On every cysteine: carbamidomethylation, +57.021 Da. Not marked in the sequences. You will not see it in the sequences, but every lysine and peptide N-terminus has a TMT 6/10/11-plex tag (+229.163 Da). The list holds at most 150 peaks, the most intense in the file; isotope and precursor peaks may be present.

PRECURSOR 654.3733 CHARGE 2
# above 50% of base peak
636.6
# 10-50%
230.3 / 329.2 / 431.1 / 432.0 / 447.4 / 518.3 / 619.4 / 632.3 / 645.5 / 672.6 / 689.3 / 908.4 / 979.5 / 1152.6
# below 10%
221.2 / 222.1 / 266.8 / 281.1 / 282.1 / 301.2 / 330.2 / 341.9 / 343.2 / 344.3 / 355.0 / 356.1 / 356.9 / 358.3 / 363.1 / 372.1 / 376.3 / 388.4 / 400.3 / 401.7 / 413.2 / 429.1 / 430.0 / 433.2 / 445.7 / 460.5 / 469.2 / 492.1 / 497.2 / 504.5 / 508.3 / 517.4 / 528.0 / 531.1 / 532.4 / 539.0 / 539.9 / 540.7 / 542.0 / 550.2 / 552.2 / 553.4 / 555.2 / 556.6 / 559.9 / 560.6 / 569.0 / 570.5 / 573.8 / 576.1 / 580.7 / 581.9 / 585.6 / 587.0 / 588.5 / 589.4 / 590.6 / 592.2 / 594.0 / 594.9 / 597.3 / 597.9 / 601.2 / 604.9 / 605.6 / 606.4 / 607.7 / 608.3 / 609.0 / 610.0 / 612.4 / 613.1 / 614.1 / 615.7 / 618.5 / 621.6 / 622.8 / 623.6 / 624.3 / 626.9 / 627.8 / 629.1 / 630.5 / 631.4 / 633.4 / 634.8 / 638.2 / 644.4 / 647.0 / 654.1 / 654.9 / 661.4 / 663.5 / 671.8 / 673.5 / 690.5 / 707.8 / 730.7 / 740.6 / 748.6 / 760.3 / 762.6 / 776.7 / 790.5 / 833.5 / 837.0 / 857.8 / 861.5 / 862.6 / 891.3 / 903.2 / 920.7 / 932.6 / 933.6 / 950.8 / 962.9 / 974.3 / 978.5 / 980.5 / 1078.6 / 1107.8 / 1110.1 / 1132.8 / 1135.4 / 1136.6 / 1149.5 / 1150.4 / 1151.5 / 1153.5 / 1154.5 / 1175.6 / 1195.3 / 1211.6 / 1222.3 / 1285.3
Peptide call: VACETAAK
Estimated confidence: very high
Modifications: only the fixed ones
Molecular formula: C50[13C]8H100N12[15N]2O17S
Monoisotopic mass: 1306.7321 Da
Share of listed intensity explained: 28%
Bonds covered: 7 of 7
Measured neutral mass: 1306.732 Da
Fragment matches:
y1 376.3
y2 447.4
y3 518.3
y4 619.4
y5 748.6
y6 908.4
y7 979.5
b1 329.2
b2 400.3
b4 689.3
b5 790.5
b6 861.5
b7 932.6
prec-H2O++ 645.5
b6 M+1 862.6
b7 M+1 933.6
y7 M+1 980.5

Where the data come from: organism=Saccharomyces cerevisiae. Recorded for this sample: run type: fraction series; method: TMT 2-plex, multinotch SPS-MS3, Orbitrap Fusion; fraction: super-fraction 9. Expect fragment mass errors of up to 0.5 m/z.